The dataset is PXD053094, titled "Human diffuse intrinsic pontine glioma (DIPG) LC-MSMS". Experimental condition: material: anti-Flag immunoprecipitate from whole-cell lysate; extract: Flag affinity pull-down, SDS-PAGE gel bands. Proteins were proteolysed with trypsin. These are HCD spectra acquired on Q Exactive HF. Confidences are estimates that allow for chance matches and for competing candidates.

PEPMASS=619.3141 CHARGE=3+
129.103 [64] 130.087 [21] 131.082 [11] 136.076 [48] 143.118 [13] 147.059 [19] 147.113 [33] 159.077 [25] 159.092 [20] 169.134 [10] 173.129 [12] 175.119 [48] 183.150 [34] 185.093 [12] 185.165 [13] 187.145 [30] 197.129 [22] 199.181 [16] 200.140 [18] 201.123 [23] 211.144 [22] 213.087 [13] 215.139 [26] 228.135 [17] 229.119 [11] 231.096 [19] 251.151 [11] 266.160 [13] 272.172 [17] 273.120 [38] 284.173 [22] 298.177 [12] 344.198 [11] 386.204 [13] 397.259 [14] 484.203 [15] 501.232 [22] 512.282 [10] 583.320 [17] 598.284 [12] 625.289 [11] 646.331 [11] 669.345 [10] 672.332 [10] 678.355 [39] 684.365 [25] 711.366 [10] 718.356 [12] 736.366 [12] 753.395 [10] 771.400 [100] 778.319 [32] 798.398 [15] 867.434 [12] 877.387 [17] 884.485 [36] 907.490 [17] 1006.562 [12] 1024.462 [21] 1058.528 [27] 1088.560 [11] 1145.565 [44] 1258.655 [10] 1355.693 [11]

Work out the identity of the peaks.
y1 +K = 147.113, y2 +H = 284.173, y3 +L = 397.259, y4 +D = 512.282, y5 +A = 583.320, y6 +T = 684.365, y7 +S = 771.400, y8 +I = 884.485, y9 +C(+71.04) = 1058.528, y10 +S = 1145.565, y11 +L = 1258.655, y12 +P = 1355.693, y12(2+) = 678.355, b2 +TG = 159.077, b3 +N = 273.120, b4 +L = 386.204, b5 +D = 501.232, b6 +P = 598.284, b7 +L = 711.366, b8 +S = 798.398, y1-H2O = 129.103, y1-NH3 = 130.087, y2-H2O = 266.160, y7-H2O = 753.395, y12-H2O(2+) = 669.345, b5-NH3 = 484.203, a2 = 131.082, internal LS-CO = 173.129, internal PL-CO = 183.150, internal DP-CO = 185.093, internal NL-CO = 200.140, internal LS = 201.123, internal PL = 211.144, internal DP = 213.087, internal NL = 228.135, internal LD = 229.119, internal LH = 251.151, internal PLS = 298.177

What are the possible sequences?
TGNLDPLSC(+71.04)ISTADLHK (probable, 90%)